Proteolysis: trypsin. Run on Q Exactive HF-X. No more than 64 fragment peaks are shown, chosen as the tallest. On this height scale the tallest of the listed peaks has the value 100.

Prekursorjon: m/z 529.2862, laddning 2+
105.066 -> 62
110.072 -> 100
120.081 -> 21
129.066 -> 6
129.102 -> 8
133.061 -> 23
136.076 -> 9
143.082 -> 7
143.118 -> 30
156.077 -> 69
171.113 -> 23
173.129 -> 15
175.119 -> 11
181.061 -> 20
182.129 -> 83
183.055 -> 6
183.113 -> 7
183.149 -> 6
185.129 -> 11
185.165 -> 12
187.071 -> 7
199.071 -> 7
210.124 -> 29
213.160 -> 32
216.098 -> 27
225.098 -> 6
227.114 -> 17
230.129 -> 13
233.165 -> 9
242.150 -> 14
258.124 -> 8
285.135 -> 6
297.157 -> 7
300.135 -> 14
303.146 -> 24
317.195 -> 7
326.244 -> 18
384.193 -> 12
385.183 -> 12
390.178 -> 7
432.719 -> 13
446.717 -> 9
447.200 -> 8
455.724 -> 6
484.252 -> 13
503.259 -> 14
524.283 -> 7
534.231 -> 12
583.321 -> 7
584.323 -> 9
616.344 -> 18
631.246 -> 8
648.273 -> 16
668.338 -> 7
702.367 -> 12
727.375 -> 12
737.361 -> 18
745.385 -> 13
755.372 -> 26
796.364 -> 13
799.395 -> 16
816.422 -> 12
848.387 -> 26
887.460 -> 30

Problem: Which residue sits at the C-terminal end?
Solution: R, arginine.

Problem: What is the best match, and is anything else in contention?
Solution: AVAAELADAAR
Probability correct: 0.99

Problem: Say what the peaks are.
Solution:
175.119 y1+
317.195 y3+
503.259 y5+
616.344 y6+
745.385 y7+
816.422 y8+
887.460 y9+
171.113 b2+
242.150 b3+
727.375 y7-H2O+
799.395 y8-NH3+
143.118 a2+

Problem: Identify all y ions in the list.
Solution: y1, y3, y5, y6, y7, y8 and y9.

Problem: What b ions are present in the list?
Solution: b2 and b3.

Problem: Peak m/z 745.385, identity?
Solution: m/z 745.385 is due to y7+, that is, the last 7 residues (ELADAAR), charge 1+.

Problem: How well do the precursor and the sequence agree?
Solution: Since the calculated m/z is 529.2855, the error works out to +1.4 ppm.